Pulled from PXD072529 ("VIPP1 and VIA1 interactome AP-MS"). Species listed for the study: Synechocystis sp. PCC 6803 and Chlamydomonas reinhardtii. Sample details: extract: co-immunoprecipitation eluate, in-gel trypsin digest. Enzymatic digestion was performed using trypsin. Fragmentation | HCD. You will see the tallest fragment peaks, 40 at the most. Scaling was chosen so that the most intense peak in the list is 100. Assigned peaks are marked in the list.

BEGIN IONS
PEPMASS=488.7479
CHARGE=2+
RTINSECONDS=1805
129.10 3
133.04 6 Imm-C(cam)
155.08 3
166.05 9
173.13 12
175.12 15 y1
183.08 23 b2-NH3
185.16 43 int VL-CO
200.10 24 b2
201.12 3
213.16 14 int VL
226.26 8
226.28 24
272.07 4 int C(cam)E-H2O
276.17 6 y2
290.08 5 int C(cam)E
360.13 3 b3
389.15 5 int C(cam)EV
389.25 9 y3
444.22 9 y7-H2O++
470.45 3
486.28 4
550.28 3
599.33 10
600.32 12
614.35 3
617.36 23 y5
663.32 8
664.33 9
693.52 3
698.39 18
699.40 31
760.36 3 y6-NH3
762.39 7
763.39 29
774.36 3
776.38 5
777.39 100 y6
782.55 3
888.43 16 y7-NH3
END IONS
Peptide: AQC(cam)EVLTR
Reliability: almost certain
Next best: n/a
Modified residues: carbamidomethylation on C3; Formula: C39H69N13O14S; Calculated monoisotopic mass: 975.4808 Da; Error: +0.5 ppm; Explained intensity: 59%; Cleavages seen: 5 of 7; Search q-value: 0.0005; Protein's organism: Chlamydomonas reinhardtii; Neutral mass: 975.481 Da